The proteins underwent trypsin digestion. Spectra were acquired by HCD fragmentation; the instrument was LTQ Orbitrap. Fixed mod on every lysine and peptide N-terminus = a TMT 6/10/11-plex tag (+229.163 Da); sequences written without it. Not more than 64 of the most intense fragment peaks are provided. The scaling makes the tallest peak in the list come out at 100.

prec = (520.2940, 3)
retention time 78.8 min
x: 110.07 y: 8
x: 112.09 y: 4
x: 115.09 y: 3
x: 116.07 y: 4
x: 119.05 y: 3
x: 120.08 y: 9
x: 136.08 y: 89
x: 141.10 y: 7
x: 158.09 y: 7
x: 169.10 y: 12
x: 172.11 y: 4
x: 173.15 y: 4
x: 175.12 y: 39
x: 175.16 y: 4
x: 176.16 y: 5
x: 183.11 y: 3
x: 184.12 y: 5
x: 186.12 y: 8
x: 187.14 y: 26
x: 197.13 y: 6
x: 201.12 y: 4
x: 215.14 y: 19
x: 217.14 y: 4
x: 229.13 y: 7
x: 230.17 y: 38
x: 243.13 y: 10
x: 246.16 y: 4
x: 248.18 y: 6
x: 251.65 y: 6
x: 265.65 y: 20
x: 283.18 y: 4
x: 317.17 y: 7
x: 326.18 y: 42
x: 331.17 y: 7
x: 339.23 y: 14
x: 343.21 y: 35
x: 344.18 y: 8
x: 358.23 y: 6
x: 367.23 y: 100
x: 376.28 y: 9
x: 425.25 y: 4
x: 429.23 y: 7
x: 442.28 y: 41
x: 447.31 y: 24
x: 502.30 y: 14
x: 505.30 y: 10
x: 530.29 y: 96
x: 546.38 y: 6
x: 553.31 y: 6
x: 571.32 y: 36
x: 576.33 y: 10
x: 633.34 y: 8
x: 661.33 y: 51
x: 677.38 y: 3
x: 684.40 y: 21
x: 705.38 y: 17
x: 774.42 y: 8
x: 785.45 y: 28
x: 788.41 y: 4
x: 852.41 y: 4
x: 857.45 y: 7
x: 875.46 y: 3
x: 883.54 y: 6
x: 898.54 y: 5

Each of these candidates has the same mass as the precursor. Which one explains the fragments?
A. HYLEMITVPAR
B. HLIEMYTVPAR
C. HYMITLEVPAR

C. Matched b and y ion counts: 9 for A, 7 for B and 17 for C.

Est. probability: 0.99
Fragment annotation: [(110.07, "Imm-H"), (112.09, "Imm-R-NH3"), (136.08, "Imm-Y"), (141.10, "internal PA-CO"), (158.09, "y(1)-NH3"), (169.10, "internal PA"), (172.11, "y(3)++"), (175.12, "y(1)"), (184.12, "b(1)++"), (187.14, "internal IT-CO"), (197.13, "internal VP"), (215.14, "internal IT"), (229.13, "y(2)-NH3"), (230.17, "tag ion"), (243.13, "internal LE"), (246.16, "y(2)"), (265.65, "b(2)++"), (326.18, "y(3)-NH3"), (331.17, "b(3)++"), (339.23, "a(1)"), (343.21, "y(3)"), (344.18, "internal TLE"), (367.23, "b(1)"), (425.25, "y(4)-NH3"), (429.23, "b(5)-H2O++"), (442.28, "y(4)"), (502.30, "a(2)"), (530.29, "b(2)"), (553.31, "y(5)-H2O"), (571.32, "y(5)"), (633.34, "a(3)"), (661.33, "b(3)"), (684.40, "y(6)"), (774.42, "b(4)"), (785.45, "y(7)"), (857.45, "b(5)-H2O"), (875.46, "b(5)"), (898.54, "y(8)")]